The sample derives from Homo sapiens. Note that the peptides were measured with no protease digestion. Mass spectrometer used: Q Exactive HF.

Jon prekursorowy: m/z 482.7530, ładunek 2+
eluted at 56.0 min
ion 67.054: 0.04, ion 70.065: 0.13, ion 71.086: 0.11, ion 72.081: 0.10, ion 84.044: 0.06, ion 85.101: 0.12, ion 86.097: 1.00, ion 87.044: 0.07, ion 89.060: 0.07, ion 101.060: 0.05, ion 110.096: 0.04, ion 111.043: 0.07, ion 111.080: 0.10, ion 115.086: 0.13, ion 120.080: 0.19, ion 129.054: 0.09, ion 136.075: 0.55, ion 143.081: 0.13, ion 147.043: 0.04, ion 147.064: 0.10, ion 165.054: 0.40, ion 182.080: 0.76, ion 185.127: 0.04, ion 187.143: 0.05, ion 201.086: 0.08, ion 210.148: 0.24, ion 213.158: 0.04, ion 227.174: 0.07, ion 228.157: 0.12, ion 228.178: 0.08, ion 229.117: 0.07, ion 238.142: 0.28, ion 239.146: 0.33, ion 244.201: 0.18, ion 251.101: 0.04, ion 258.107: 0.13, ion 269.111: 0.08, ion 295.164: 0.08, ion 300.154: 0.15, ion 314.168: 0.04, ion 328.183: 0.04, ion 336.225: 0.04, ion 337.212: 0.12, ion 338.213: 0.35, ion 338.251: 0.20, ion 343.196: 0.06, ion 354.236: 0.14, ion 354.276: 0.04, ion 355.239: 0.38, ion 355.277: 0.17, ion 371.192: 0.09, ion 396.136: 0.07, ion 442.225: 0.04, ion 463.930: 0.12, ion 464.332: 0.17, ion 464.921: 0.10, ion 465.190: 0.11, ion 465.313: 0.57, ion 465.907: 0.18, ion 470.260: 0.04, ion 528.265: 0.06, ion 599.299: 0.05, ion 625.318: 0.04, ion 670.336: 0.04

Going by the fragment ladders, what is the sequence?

The 2+ precursor ion, m/z 482.7530, has neutral mass 963.491 Da.

b ladder from the N-terminus, baseline proton = 1.007:
b2 143.081: +142.074 = a mass that would fit A + A
b3 258.107: +115.026 = D
b4 371.192: +113.085 = L/I
b5 470.260: +99.068 = V
b6 599.299: +129.039 = E
b7 670.336: +71.037 = A
What is left from the last b ion to MH+ less water: 276.15 = tentatively L/I + Y, order unknown

Putting the steps together: <gap 142.074>DLVEA<gap 276.15>. This is not a full sequence. L is written for L/I.

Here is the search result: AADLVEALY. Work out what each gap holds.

142.074: AA, 142.074 by calculation
276.15: LY, 276.147 by calculation
The peptide's calculated mass is 963.491 Da.

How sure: 99%
Peak annotations: 72.081 imm(V), 84.044 imm(E-H2O), 86.097 imm(L/I), 115.086 a(2), 136.075 imm(Y), 143.081 b(2), 182.080 y(1), 258.107 b(3), 295.164 y(2), 300.154 int(ADL), 314.168 int(EAL), 328.183 int(DLV), 343.196 a(4), 371.192 b(4), 470.260 b(5), 599.299 b(6), 670.336 b(7)